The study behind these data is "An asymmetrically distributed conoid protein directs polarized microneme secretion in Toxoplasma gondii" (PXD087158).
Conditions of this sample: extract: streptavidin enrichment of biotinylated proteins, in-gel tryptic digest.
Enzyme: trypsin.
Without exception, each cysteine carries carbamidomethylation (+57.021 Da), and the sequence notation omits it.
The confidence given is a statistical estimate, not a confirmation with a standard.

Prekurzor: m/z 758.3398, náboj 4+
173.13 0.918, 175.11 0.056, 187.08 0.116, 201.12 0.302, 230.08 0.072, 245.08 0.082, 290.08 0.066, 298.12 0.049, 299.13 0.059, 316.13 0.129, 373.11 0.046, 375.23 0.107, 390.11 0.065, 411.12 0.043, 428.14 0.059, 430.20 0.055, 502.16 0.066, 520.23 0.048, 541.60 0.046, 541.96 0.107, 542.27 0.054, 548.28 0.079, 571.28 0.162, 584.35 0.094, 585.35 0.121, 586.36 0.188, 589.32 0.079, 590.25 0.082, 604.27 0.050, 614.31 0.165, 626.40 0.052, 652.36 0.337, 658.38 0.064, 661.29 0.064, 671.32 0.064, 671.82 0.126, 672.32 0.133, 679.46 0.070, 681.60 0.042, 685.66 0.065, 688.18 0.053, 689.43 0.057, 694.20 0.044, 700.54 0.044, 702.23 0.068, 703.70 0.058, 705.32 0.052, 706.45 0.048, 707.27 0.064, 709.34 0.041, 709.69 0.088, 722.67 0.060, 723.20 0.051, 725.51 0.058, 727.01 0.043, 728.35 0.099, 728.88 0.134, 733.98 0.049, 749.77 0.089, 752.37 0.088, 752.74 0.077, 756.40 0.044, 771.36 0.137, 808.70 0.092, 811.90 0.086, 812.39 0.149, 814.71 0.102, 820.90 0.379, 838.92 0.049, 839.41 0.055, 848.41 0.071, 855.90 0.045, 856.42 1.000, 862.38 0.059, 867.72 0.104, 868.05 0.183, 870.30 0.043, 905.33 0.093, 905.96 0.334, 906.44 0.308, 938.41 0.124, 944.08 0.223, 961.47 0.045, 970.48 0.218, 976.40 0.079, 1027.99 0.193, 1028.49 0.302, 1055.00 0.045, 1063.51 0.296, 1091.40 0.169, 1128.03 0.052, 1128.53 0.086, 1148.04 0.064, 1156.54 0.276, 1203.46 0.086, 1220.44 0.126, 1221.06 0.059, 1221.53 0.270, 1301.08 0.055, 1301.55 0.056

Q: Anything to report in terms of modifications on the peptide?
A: No modification to report.

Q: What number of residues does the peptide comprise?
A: 27 residues long.

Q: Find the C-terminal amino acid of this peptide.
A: That is arginine (R).

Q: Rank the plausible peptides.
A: TVDNCEGEADEVAQGLDTHREDVDVTR
Confidence: 0.99

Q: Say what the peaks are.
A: 856.42 -> y_15++ | 173.13 -> a_2+ | 820.90 -> y_14++ | 905.96 -> y_16++ | 1028.49 -> y_18++ 13C | 201.12 -> b_2+ | 1063.51 -> y_19++ | 1156.54 -> y_21++ | 944.08 -> y_25+++ | 970.48 -> y_17++ | 1027.99 -> y_18++ | 1091.40 -> b_10+ | 614.31 -> y_10++ | 571.28 -> y_15+++ | 812.39 -> y_14-NH3++ | 771.36 -> y_21+++ | 672.32 -> y_11++ 13C | 671.82 -> y_11++ | 1220.44 -> b_11+ | 375.23 -> y_3+ | 867.72 -> y_23+++ | 905.33 -> b_8+ | 1128.53 -> y_20++ 13C | 811.90 -> y_14-H2O++ | 245.08 -> internal-DE | 290.08 -> internal-CE | 1221.06 -> y_22++ | 430.20 -> b_4+ | 1301.08 -> y_23++ | 1128.03 -> y_20++ | 961.47 -> y_17-H2O++ | 1055.00 -> y_19-NH3++ | 709.34 -> y_19+++

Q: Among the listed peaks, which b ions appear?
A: b2, b4, b8, b10 and b11.

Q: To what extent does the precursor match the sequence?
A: The calculated m/z equals 758.3390; accordingly, the error equals +1.1 ppm.

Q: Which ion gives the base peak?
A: m/z 856.42 represents y_15++, namely the last 15 residues (AQGLDTHREDVDVTR), charge 2+.